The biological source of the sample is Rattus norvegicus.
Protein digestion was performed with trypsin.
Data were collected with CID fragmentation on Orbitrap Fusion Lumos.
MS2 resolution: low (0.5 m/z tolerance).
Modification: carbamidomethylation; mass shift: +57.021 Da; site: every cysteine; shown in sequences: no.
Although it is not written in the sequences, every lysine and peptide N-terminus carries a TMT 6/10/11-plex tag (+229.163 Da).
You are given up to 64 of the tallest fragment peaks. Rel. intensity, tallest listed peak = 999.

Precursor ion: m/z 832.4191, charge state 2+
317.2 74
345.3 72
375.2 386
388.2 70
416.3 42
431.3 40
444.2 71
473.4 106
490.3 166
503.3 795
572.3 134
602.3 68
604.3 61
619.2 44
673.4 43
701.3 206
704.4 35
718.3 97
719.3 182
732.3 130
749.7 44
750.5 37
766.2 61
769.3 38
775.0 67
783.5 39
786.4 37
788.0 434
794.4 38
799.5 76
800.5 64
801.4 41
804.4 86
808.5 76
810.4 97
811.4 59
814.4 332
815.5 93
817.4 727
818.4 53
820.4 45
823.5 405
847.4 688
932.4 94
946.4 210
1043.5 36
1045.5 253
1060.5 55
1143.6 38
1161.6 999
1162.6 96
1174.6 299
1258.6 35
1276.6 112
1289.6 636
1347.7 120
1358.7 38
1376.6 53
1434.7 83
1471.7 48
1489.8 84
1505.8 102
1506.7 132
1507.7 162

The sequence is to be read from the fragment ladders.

The precursor has m/z 832.4191 and charge 2+, which gives a neutral mass of 1662.824 Da.

y-ion series, C-terminus onward, starting at 19.018 (water plus a proton):
y? 375.2: +356.2 = a gap (residues unknown)
y? 490.3: +115.1 = D
y? 619.2: +128.9 = E
y? 718.3: +99.1 = V
y? 817.4: +99.1 = V
y? 932.4: +115.0 = D
y? 1060.5: +128.1 = Q
y? 1161.6: +101.1 = T
y? 1276.6: +115.0 = D
y? 1347.7: +71.1 = A
Subtracting the last y ion from MH+: 316.1 = S with the terminal +229.16

b series, reading in from the N-terminus, initial value a proton (1.007):
b1 317.2: +316.2 = S with the terminal +229.16
b2 388.2: +71.0 = A
b3 503.3: +115.1 = D
b4 604.3: +101.0 = T
b5 732.3: +128.0 = Q
b6 847.4: +115.1 = D
b7 946.4: +99.0 = V
b8 1045.5: +99.1 = V
b9 1174.6: +129.1 = E
b10 1289.6: +115.0 = D
b11 1376.6: +87.0 = S
b12 1489.8: +113.2 = L/I
Remaining mass between the last b ion and MH+ - H2O: 156.0 = R

matched_peptide = SADTQDVVEDSLR; calculated_mass = 1662.826 Da. These steps cannot tell L from I.

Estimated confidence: 0.99
Explained peaks:
* 317.2 = b1
* 375.2 = y3
* 388.2 = b2
* 490.3 = y4
* 503.3 = b3
* 572.3 = y10-18^2
* 602.3 = y5-17
* 604.3 = b4
* 619.2 = y5
* 701.3 = y6-17
* 704.4 = a5
* 718.3 = y6
* 732.3 = b5
* 799.5 = y7-18
* 817.4 = y7
* 818.4 = y7 iso1
* 823.5 = parent-18^2
* 847.4 = b6
* 932.4 = y8
* 946.4 = b7
* 1043.5 = y9-17
* 1045.5 = b8
* 1060.5 = y9
* 1143.6 = y10-18
* 1161.6 = y10
* 1162.6 = y10 iso1
* 1174.6 = b9
* 1258.6 = y11-18
* 1276.6 = y11
* 1289.6 = b10
* 1347.7 = y12
* 1358.7 = b11-18
* 1376.6 = b11
* 1471.7 = b12-18
* 1489.8 = b12